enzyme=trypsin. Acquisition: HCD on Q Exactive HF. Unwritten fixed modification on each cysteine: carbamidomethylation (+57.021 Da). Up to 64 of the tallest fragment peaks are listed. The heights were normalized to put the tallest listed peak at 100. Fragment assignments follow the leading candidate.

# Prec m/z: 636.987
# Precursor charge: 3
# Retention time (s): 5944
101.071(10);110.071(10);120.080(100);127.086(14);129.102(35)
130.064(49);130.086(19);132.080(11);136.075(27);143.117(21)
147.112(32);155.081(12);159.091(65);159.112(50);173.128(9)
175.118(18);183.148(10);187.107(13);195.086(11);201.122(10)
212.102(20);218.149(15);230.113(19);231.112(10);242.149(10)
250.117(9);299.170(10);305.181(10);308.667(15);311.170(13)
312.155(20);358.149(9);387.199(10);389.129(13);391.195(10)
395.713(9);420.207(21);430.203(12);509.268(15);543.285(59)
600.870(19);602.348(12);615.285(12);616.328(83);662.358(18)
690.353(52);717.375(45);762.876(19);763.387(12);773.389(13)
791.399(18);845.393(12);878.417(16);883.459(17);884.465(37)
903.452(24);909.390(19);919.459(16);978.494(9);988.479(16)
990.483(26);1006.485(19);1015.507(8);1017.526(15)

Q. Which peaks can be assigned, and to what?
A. y1 (147.112) | y2 (218.149) | y3 (305.181) | y4 (420.207) | y6 (616.328) | y6(2+) (308.667) | y7 (717.375) | y8 (903.452) | y9 (990.483) | b4 (430.203) | b5 (543.285) | b6 (690.353) | b7 (791.399) | b8 (919.459) | b9 (1006.485) | y1-18 (129.102) | y1-17 (130.086) | y2-17 (201.122) | b7-18 (773.389) | b7-18(2+) (387.199) | b9-18 (988.479) | a6 (662.358) | a9 (978.494) | int. TQ-18 (212.102) | int. TQ (230.113) | int. PVD (312.155) | imm. Q (101.071) | imm. F (120.080) | imm. W (159.091)

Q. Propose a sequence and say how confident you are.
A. RGDTLFTQSWTPVDSAK, 99%

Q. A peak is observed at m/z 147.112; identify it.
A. At m/z 147.112: y1, corresponding to the last residue (K), charge 1+.